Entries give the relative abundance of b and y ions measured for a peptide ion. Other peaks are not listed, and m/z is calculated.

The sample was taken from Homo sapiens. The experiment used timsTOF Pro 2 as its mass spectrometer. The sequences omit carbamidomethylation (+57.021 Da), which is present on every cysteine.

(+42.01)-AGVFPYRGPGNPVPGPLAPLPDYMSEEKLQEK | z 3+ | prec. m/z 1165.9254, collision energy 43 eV
m/z 417.213 (I 432) <b4+>
m/z 579.788 (I 259) <b11++>
m/z 833.430 (I 999) <b7+>
m/z 853.919 (I 666) <y14++>
m/z 889.438 (I 321) <y15++>
m/z 1071.543 (I 271) <y19++>
m/z 1158.569 (I 136) <b11+>
m/z 1169.604 (I 148) <y21++>
m/z 1354.690 (I 518) <b13+>
m/z 1496.694 (I 247) <y12+>

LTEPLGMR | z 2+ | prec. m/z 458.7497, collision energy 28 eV
m/z 363.181 (I 591) <y3+>
m/z 476.265 (I 226) <y4+>
m/z 554.318 (I 795) <b5+>
m/z 573.318 (I 999) <y5+>
m/z 702.360 (I 687) <y6+>
m/z 803.408 (I 258) <y7+>

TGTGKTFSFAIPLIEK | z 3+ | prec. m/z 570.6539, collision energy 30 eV
m/z 276.155 (I 999) <y2+>
m/z 300.192 (I 512) <y5++>
m/z 389.239 (I 837) <y3+>
m/z 445.241 (I 587) <b5+>
m/z 499.751 (I 262) <b10++>
m/z 502.324 (I 762) <y4+>
m/z 546.288 (I 125) <b6+>
m/z 599.376 (I 861) <y5+>
m/z 693.357 (I 300) <b7+>
m/z 712.460 (I 599) <y6+>
m/z 780.389 (I 125) <b8+>
m/z 783.497 (I 125) <y7+>
m/z 927.457 (I 724) <b9+>
m/z 930.566 (I 137) <y8+>
m/z 998.494 (I 537) <b10+>
m/z 1017.598 (I 262) <y9+>
m/z 1111.578 (I 275) <b11+>
m/z 1265.714 (I 250) <y11+>

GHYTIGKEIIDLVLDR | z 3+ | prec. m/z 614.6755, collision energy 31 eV
m/z 195.088 (I 124) <b2+>
m/z 358.151 (I 527) <b3+>
m/z 403.230 (I 360) <y3+>
m/z 443.725 (I 242) <b8++>
m/z 459.199 (I 484) <b4+>
m/z 500.267 (I 254) <b9++>
m/z 502.298 (I 707) <y4+>
m/z 543.314 (I 168) <y9++>
m/z 572.283 (I 310) <b5+>
m/z 614.322 (I 447) <b11++>
m/z 615.382 (I 335) <y5+>
m/z 629.304 (I 496) <b6+>
m/z 635.872 (I 565) <y11++>
m/z 692.414 (I 577) <y12++>
m/z 730.409 (I 999) <y6+>
m/z 742.938 (I 316) <y13++>
m/z 757.399 (I 391) <b7+>
m/z 824.469 (I 335) <y14++>
m/z 843.493 (I 571) <y7+>
m/z 886.442 (I 136) <b8+>
m/z 956.578 (I 391) <y8+>
m/z 999.526 (I 465) <b9+>
m/z 1085.620 (I 68) <y9+>
m/z 1270.737 (I 329) <y11+>

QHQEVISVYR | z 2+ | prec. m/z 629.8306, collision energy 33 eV
m/z 266.125 (I 397) <b2+>
m/z 338.182 (I 753) <y2+>
m/z 394.183 (I 479) <b3+>
m/z 524.283 (I 917) <y4+>
m/z 622.294 (I 356) <b5+>
m/z 637.367 (I 944) <y5+>
m/z 736.435 (I 301) <y6+>
m/z 865.478 (I 137) <y7+>
m/z 993.536 (I 999) <y8+>
m/z 1084.542 (I 301) <b9+>

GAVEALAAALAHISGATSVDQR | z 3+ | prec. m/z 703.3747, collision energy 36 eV
m/z 228.134 (I 125) <b3+>
m/z 303.178 (I 838) <y2+>
m/z 353.180 (I 57) <y6++>
m/z 357.177 (I 234) <b4+>
m/z 418.204 (I 328) <y3+>
m/z 428.214 (I 463) <b5+>
m/z 517.267 (I 62) <y10++>
m/z 517.273 (I 245) <y4+>
m/z 541.298 (I 343) <b6+>
m/z 585.797 (I 349) <y11++>
m/z 604.305 (I 364) <y5+>
m/z 612.335 (I 130) <b7+>
m/z 621.315 (I 302) <y12++>
m/z 638.356 (I 52) <b14++>
m/z 666.867 (I 52) <b15++>
m/z 677.857 (I 224) <y13++>
m/z 705.353 (I 177) <y6+>
m/z 713.376 (I 109) <y14++>
m/z 748.894 (I 255) <y15++>
m/z 754.409 (I 338) <b9+>
m/z 776.390 (I 140) <y7+>
m/z 784.413 (I 302) <y16++>
m/z 833.411 (I 193) <y8+>
m/z 840.955 (I 156) <y17++>
m/z 867.493 (I 114) <b10+>
m/z 876.474 (I 999) <y18++>
m/z 920.443 (I 599) <y9+>
m/z 940.995 (I 385) <y19++>
m/z 990.529 (I 57) <y20++>
m/z 1033.527 (I 708) <y10+>
m/z 1170.586 (I 473) <y11+>
m/z 1241.623 (I 411) <y12+>
m/z 1332.727 (I 52) <b15+>
m/z 1354.707 (I 68) <y13+>
m/z 1425.745 (I 130) <y14+>

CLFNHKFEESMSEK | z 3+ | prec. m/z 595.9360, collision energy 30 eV
m/z 274.122 (I 342) <b2+>
m/z 276.155 (I 234) <y2+>
m/z 363.187 (I 315) <y3+>
m/z 421.190 (I 216) <b3+>
m/z 474.231 (I 927) <b7++>
m/z 494.228 (I 306) <y4+>
m/z 557.758 (I 612) <y9++>
m/z 581.260 (I 360) <y5+>
m/z 603.274 (I 594) <b9++>
m/z 626.287 (I 693) <y10++>
m/z 683.309 (I 999) <y11++>
m/z 710.303 (I 261) <y6+>
m/z 712.310 (I 351) <b11++>
m/z 756.843 (I 612) <y12++>
m/z 800.387 (I 99) <b6+>
m/z 813.385 (I 270) <y13++>
m/z 839.345 (I 486) <y7+>
m/z 947.456 (I 90) <b7+>
m/z 986.414 (I 216) <y8+>
m/z 1114.509 (I 279) <y9+>
m/z 1251.567 (I 90) <y10+>

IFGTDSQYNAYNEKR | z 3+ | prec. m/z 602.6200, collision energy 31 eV
m/z 546.299 (I 306) <y4+>
m/z 749.346 (I 364) <b7+>
m/z 780.400 (I 423) <y6+>
m/z 846.884 (I 576) <y14++>
m/z 894.443 (I 999) <y7+>
m/z 1057.506 (I 576) <y8+>

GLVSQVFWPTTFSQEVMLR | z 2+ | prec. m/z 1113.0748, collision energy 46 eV
m/z 288.203 (I 446) <y2+>
m/z 357.213 (I 455) <b4+>
m/z 419.243 (I 375) <y3+>
m/z 485.272 (I 535) <b5+>
m/z 518.312 (I 187) <y4+>
m/z 584.340 (I 330) <b6+>
m/z 647.354 (I 419) <y5+>
m/z 731.409 (I 312) <b7+>
m/z 862.445 (I 366) <y7+>
m/z 917.488 (I 633) <b8+>
m/z 1009.514 (I 330) <y8+>
m/z 1014.541 (I 223) <b9+>
m/z 1110.561 (I 375) <y9+>
m/z 1115.588 (I 312) <b10+>
m/z 1211.609 (I 98) <y10+>
m/z 1216.636 (I 205) <b11+>
m/z 1308.662 (I 999) <y11+>
m/z 1494.741 (I 178) <y12+>
m/z 1641.809 (I 89) <y13+>

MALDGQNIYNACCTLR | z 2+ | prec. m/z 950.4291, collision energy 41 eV
m/z 203.085 (I 262) <b2+>
m/z 288.203 (I 344) <y2+>
m/z 316.169 (I 407) <b3+>
m/z 389.251 (I 840) <y3+>
m/z 431.196 (I 703) <b4+>
m/z 488.217 (I 269) <b5+>
m/z 549.281 (I 351) <y4+>
m/z 616.276 (I 276) <b6+>
m/z 709.312 (I 372) <y5+>
m/z 730.319 (I 365) <b7+>
m/z 780.349 (I 400) <y6+>
m/z 843.403 (I 772) <b8+>
m/z 894.392 (I 434) <y7+>
m/z 1006.466 (I 172) <b9+>
m/z 1057.455 (I 999) <y8+>
m/z 1120.509 (I 69) <b10+>
m/z 1170.539 (I 69) <y9+>
m/z 1191.546 (I 69) <b11+>
m/z 1284.582 (I 344) <y10+>
m/z 1351.577 (I 69) <b12+>
m/z 1412.641 (I 172) <y11+>
m/z 1469.662 (I 179) <y12+>
m/z 1584.689 (I 138) <y13+>